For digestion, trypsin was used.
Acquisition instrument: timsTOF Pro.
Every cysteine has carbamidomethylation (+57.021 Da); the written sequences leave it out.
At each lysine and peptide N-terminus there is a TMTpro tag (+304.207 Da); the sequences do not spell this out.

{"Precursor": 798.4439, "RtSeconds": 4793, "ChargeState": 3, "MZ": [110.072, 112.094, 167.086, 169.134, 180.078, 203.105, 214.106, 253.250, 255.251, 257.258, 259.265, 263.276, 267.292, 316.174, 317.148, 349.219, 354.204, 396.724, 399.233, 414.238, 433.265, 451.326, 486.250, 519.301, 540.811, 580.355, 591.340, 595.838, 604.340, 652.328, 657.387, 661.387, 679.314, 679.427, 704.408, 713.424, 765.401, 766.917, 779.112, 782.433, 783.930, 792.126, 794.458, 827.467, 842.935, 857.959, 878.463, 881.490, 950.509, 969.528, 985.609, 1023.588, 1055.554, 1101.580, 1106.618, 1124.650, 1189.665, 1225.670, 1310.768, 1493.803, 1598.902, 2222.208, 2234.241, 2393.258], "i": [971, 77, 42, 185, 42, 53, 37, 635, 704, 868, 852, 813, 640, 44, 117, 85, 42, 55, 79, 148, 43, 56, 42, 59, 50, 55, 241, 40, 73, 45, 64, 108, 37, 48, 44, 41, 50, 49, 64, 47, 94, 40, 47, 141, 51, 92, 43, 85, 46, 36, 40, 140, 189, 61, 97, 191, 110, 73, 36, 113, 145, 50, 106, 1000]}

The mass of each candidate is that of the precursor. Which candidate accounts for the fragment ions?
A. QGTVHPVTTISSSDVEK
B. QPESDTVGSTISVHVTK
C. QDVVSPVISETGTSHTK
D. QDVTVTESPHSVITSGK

A.

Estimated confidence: confident, 99%
Labelled peaks:
* 110.072 = H immonium
* 414.238 = b5++
* 433.265 = b1
* 451.326 = y1
* 580.355 = y2
* 591.340 = b3
* 604.340 = b9-H2O++
* 679.427 = y3
* 704.408 = b11-H2O++
* 783.930 = y12++
* 794.458 = y4
* 827.467 = b5
* 857.959 = b14++
* 881.490 = y5
* 950.509 = y6-H2O
* 1023.588 = b7
* 1055.554 = y7
* 1106.618 = b8-H2O
* 1124.650 = b8
* 1225.670 = b9